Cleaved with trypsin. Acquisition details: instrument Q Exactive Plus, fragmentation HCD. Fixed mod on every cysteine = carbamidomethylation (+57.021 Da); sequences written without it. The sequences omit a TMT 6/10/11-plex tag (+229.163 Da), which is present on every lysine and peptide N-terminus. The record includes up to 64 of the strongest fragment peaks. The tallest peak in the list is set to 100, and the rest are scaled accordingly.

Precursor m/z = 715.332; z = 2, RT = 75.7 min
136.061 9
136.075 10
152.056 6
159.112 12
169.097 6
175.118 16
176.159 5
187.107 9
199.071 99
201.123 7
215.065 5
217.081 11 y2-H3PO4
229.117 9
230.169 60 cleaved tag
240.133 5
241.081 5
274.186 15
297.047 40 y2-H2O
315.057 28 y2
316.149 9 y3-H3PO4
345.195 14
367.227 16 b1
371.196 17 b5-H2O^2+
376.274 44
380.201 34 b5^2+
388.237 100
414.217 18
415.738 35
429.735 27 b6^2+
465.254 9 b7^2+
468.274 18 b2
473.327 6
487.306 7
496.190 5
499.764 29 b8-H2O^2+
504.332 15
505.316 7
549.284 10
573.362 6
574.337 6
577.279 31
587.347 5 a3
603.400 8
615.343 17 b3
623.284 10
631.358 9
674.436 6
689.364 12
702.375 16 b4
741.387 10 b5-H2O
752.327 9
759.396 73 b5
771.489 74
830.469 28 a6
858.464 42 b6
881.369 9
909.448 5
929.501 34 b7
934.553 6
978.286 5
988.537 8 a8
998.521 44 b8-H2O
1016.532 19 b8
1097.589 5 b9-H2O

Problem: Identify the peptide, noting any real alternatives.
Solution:
1. HTFSGVASVES(ph) | almost certain, 98%

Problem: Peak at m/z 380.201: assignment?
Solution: Identity of m/z 380.201: b5^2+ - the first 5 residues (HTFSG), charge 2+.

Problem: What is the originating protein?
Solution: Alpha-2-HS-glycoprotein (AHSG, P12763, Bos taurus), residues 313 to 323.

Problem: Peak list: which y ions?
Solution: y2.

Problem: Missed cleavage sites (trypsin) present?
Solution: No missed cleavages.